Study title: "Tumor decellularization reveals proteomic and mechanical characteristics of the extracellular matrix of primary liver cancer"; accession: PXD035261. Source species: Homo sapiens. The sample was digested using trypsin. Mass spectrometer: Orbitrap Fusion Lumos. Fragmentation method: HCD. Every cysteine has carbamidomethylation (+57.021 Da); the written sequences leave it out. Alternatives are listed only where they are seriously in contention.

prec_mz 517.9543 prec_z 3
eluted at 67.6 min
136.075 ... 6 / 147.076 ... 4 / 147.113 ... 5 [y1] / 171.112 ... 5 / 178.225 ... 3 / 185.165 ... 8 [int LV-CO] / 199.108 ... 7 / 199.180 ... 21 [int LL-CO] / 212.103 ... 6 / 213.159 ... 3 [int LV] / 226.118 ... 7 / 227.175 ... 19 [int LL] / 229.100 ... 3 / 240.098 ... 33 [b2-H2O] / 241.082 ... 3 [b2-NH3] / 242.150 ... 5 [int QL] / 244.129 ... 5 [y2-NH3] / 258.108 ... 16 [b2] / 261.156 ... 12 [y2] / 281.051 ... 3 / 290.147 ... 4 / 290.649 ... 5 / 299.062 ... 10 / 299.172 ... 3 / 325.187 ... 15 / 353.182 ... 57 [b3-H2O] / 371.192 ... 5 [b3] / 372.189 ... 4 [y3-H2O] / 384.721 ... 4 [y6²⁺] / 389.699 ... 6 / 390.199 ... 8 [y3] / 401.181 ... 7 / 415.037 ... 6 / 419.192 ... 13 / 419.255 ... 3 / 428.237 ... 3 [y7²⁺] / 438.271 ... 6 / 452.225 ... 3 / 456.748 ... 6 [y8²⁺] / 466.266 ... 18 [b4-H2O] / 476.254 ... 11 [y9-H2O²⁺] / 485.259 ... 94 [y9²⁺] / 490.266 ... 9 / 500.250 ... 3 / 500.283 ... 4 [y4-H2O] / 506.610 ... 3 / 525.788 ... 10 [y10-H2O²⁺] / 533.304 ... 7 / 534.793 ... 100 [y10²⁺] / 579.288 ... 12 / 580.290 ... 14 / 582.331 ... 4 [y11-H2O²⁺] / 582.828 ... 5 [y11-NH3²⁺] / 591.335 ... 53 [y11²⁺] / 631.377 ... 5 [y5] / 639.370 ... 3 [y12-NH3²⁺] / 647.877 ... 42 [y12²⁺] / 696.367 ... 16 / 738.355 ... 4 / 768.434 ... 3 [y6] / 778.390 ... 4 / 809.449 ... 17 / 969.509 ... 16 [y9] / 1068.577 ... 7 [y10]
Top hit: EQLLVGGSHLKENK
Est. probability: 0.99
Mods: none
Chemical formula: C67H114N20O22
Calculated monoisotopic mass: 1550.8417 Da
Explained intensity: 73%
Backbone bonds with an ion: 11 of 13
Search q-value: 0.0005
Cleavage: one end was not made by the enzyme
Stretches of unproven order: E1-Q2, L10-K11